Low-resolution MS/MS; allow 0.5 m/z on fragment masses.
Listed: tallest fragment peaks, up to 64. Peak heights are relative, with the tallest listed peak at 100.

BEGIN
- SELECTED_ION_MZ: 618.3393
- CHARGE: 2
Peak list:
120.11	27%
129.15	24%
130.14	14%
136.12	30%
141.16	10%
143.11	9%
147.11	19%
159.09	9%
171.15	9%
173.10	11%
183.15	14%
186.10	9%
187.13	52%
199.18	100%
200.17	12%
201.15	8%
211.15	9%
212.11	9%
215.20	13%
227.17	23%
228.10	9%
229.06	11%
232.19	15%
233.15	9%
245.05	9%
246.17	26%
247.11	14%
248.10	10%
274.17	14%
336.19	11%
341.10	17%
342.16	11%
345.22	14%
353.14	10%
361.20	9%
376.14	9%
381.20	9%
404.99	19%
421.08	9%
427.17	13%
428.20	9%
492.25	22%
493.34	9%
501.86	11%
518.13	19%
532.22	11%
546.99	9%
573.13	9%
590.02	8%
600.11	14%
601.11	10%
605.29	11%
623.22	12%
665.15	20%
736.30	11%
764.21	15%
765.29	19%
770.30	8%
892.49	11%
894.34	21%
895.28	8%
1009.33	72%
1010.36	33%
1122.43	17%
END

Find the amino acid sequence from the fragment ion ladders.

The precursor is at m/z 618.3393, its charge is 2+, and its neutral mass is 1234.664 Da.

y series, read from the C-terminus, beginning at water plus a proton (19.018):
y1 147.11: +128.09 = K/Q
y2 246.17: +99.06 = V
y3 345.22: +99.05 = V
y4 492.25: +147.03 = F
y5 605.29: +113.04 = L/I
y6 765.29: +160.00 = C(+57.02)
y7 894.34: +129.05 = E
y8 1009.33: +114.99 = D
y9 1122.43: +113.10 = L/I
The last y ion falls 113.24 short of MH+, which corresponds to L/I

Peptide matched to the spectrum: LLDEC[Carbamidomethyl]IFVVK, computed mass 1234.663 Da. Note that the steps do not separate L from I or K from Q.

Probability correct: 99%
Matched peaks: {"120.11": "F immonium", "147.11": "y1", "199.18": "a2", "227.17": "b2", "229.06": "y2-NH3", "246.17": "y2", "345.22": "y3", "492.25": "y4", "493.34": "y4 isotope", "605.29": "y5", "765.29": "y6", "894.34": "y7", "895.28": "y7 isotope", "1009.33": "y8", "1010.36": "y8 isotope", "1122.43": "y9"}